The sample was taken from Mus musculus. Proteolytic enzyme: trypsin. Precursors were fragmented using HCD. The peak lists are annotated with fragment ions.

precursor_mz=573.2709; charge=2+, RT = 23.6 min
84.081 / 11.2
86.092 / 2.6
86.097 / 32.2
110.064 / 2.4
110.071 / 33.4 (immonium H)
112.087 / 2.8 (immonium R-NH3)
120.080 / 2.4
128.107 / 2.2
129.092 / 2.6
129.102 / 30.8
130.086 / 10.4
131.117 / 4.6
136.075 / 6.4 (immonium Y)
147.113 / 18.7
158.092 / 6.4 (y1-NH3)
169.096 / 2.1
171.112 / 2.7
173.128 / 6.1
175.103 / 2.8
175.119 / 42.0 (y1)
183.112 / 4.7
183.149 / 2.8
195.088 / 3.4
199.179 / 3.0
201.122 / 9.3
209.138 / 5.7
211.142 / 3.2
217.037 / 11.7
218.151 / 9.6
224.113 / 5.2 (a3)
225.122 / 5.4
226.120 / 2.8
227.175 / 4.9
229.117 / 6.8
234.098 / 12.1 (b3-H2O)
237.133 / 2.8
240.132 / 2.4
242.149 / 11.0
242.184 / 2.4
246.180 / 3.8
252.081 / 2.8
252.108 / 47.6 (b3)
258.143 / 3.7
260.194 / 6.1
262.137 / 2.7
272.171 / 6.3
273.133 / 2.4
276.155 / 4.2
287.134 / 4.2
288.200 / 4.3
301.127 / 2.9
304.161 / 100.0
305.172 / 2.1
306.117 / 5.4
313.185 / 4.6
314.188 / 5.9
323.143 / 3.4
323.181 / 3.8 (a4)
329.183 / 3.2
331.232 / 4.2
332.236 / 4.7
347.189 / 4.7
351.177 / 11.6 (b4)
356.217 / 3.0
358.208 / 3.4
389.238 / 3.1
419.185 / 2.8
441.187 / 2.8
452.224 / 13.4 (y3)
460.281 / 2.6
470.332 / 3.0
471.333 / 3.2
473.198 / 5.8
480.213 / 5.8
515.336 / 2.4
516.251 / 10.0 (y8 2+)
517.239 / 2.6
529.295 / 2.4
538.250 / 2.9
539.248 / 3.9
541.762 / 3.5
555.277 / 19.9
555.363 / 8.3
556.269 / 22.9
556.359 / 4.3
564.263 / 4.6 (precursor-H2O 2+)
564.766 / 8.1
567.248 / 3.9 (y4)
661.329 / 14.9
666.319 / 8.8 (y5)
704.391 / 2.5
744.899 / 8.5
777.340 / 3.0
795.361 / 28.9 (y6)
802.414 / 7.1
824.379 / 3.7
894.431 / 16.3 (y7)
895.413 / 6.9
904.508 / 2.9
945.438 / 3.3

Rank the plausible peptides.
GGHVEVDNYR
Assignment confidence: 99%
Other contenders: none

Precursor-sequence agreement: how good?
We calculate m/z 573.2703, so the error is +1.0 ppm.

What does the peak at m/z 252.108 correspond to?
m/z 252.108 = b3; the first 3 residues (GGH), charge 1+.

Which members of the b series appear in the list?
b3 and b4.

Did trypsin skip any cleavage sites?
Zero.